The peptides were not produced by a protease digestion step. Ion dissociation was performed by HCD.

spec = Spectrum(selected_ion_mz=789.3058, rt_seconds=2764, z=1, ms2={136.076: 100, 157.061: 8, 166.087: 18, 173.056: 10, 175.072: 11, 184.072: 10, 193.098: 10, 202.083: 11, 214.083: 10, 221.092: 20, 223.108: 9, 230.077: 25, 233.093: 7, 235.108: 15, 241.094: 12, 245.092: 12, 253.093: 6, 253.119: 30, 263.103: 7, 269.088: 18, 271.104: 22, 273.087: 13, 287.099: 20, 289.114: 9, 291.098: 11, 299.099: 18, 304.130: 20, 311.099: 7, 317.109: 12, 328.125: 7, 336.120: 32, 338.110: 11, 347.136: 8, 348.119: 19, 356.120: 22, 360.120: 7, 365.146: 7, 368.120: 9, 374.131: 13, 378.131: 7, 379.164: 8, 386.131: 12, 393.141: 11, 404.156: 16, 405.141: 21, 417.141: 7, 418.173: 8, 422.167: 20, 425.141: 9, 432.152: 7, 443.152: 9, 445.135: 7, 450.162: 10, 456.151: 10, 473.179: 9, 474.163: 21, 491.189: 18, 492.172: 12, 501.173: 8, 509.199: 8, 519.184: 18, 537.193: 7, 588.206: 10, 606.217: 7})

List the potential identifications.
YGDGGSSF
Confidence in the match: 98%

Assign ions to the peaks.
166.087 [y1] | 253.119 [y2] | 221.092 [b2] | 336.120 [b3] | 393.141 [b4] | 450.162 [b5] | 537.193 [b6] | 235.108 [y2-H2O] | 379.164 [y4-H2O] | 432.152 [b5-H2O] | 519.184 [b6-H2O] | 606.217 [b7-H2O] | 193.098 [a2] | 365.146 [a4] | 422.167 [a5] | 509.199 [a6] | 184.072 [int(GGS-H2O)] | 202.083 [int(GGS)] | 230.077 [int(GDG)] | 287.099 [int(GDGG)] | 289.114 [int(GGSS)] | 317.109 [int(DGGS)] | 136.076 [immonium Y]